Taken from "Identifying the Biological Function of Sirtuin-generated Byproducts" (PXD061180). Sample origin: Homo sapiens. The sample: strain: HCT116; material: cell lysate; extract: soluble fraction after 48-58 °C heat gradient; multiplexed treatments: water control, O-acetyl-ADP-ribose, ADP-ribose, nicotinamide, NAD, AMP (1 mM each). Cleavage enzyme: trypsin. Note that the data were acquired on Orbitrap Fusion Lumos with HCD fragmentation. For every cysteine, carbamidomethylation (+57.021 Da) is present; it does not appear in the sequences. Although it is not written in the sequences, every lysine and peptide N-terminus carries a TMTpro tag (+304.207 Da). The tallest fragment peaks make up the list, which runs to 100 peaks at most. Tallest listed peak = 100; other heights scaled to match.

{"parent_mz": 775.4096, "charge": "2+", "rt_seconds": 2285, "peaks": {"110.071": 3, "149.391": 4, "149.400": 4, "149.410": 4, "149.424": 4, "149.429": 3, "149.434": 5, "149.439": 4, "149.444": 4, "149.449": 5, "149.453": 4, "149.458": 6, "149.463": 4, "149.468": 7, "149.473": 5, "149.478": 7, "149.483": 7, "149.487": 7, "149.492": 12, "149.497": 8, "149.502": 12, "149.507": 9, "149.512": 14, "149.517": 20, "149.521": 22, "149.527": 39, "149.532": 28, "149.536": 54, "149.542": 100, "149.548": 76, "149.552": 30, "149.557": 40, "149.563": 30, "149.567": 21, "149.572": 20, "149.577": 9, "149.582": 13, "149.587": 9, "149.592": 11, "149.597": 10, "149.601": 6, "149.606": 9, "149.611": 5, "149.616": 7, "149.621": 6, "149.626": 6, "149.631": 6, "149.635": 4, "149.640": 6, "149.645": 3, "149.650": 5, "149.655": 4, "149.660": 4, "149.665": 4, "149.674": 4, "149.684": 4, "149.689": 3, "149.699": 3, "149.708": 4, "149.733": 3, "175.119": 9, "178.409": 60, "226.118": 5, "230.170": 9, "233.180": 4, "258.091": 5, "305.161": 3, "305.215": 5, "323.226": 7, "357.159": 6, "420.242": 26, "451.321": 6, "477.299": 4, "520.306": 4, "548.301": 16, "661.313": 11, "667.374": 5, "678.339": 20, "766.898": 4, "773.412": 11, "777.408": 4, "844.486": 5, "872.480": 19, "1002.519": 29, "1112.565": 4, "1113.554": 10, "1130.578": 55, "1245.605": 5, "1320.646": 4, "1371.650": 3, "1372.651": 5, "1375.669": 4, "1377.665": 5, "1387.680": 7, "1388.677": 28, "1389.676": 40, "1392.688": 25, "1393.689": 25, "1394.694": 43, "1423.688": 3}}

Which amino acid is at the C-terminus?
Arginine, written R.

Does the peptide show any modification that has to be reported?
No modification to report.

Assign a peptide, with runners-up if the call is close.
DQPQVPCVFR, very likely

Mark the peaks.
y9	1130.578
y8	1002.519
b1	420.242
y5	678.339
b5	872.480
b2	548.301
b4	773.412
y5-NH3	661.313
y9-NH3	1113.554
y1	175.119
a5	844.486
cleaved tag	305.215
parent-NH3++	766.898
a2	520.306
y6	777.408
y2-NH3	305.161

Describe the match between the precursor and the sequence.
Against the calculated m/z of 775.4094, the error is +0.2 ppm.

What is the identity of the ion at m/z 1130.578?
For m/z 1130.578, the assignment is y9: the last 9 residues (QPQVPCVFR), charge 1+.